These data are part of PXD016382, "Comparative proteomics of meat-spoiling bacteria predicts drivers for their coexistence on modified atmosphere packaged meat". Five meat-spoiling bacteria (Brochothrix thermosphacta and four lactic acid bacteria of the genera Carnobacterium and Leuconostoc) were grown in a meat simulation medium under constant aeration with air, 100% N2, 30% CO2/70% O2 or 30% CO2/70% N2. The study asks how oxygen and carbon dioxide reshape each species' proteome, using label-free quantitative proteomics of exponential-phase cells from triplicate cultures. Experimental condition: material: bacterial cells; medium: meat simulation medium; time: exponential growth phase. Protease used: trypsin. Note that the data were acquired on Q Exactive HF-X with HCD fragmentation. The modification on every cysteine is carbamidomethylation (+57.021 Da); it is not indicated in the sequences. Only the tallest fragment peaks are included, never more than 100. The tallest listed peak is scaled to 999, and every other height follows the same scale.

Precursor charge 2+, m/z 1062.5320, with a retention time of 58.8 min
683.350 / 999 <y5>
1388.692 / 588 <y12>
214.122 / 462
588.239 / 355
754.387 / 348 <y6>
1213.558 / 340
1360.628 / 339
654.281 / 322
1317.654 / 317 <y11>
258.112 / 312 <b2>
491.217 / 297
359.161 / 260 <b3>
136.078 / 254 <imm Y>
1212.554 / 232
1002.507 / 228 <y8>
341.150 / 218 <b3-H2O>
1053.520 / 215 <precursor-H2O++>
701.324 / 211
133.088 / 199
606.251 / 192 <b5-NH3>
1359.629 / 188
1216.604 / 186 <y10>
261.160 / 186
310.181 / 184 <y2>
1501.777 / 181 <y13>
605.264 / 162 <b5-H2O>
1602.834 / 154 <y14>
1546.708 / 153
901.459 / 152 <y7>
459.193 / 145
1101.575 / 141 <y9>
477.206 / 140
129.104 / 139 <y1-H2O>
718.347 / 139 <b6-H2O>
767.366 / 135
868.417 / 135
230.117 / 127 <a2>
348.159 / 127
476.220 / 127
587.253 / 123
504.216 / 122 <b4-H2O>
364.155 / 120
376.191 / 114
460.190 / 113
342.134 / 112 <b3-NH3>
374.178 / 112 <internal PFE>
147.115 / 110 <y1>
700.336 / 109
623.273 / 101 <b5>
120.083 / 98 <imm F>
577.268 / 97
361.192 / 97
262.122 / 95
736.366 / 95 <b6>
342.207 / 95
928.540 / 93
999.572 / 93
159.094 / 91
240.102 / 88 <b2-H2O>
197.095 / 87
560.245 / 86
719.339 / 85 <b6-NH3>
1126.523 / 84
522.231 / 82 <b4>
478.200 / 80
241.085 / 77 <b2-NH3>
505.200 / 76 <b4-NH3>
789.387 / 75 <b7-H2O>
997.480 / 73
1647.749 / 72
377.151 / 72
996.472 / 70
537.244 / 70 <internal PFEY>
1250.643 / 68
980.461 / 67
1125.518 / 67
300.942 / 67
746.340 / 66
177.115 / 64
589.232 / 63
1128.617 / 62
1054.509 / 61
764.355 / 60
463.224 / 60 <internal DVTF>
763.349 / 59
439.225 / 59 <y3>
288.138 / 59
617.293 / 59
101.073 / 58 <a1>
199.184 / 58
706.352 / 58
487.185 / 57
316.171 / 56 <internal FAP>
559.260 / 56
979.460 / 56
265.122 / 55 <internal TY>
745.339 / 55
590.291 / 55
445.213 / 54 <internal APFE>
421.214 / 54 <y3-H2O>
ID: QETYTIATDVTFAPFEYK - 0.99
Mods: none; Chemical formula: C99H142N20O32; Theoretical neutral mass: 2123.0099 Da; Error: +18.6 ppm; Share of listed intensity explained: 50%; Backbone bonds with an ion: 15 of 17; Protein's organism: Brochothrix thermosphacta; Observed mass: 2123.049 Da; Residues the ladder does not order: Q1-E2, P14-F15
Another precursor seems to contribute: VNFDTWFSEQTLYDDNK (2+, m/z 1061.49): b2 214.122, y2 261.160, b3 361.192, y3 376.191, b4 476.220, y4 491.217, b5 577.268, y5 654.281, b6 763.349, y6 767.366, y7 868.417, y8 996.472, y9 1125.518, y10 1212.554, y11 1359.629